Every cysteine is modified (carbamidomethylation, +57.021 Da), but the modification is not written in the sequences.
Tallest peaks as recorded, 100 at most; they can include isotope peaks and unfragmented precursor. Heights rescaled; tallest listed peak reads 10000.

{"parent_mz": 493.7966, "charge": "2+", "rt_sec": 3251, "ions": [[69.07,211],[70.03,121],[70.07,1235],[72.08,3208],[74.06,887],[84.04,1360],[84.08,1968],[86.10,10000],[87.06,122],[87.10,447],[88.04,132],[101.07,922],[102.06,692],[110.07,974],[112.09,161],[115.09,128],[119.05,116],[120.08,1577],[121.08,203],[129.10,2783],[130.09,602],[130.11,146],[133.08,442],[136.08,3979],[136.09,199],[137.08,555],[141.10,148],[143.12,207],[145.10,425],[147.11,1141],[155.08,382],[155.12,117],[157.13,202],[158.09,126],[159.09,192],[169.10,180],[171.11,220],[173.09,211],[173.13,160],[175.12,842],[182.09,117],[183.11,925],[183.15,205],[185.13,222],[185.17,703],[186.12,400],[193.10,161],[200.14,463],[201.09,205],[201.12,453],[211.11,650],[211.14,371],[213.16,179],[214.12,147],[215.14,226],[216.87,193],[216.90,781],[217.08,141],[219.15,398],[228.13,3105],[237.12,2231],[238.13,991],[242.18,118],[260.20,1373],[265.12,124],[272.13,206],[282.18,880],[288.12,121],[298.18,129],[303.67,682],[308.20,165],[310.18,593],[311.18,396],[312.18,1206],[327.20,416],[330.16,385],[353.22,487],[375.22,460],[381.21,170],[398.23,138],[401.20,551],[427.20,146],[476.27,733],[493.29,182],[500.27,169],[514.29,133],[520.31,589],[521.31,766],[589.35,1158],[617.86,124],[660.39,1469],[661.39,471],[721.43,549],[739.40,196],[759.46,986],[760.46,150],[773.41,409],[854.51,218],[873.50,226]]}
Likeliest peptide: LNVALTDIK, 0.99
Chemical formula: C44H79N11O14 | Precursor error: -2.2 ppm | Share of listed intensity explained: 54% | Backbone bonds with an ion: 8 of 8 | Measured neutral mass: 985.579 Da
Fragment ions:
  72.08 imm V
  74.06 imm T
  84.08 imm K-NH3
  86.10 imm L/I
  87.06 imm N
  87.10 imm L/I isotope
  88.04 imm D
  129.10 y(1)-H2O+
  130.09 y(1)-NH3+
  130.11 y(1)-H2O+ isotope
  143.12 internal VA-CO
  147.11 y(1)+
  157.13 internal AL-CO
  171.11 internal VA
  185.13 internal AL
  186.12 internal NV-CO
  200.14 a(2)+
  211.11 b(2)-NH3+
  214.12 internal NV
  215.14 internal LT
  217.08 internal TD
  228.13 b(2)+
  242.18 y(2)-H2O+
  260.20 y(2)+
  310.18 b(3)-NH3+
  327.20 b(3)+
  330.16 internal LTD
  375.22 y(3)+
  381.21 b(4)-NH3+
  401.20 internal ALTD
  476.27 y(4)+
  589.35 y(5)+
  660.39 y(6)+
  661.39 y(6)+ isotope
  759.46 y(7)+
  760.46 y(7)+ isotope
  873.50 y(8)+

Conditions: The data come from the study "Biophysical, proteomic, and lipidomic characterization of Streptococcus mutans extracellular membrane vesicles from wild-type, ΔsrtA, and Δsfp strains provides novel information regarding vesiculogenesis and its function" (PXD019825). Sampled organism(s): Streptococcus mutans serotype C. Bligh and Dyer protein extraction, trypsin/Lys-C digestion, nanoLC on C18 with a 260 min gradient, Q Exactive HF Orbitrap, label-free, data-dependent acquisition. The protease here was trypsin. Source instrument: Q Exactive HF.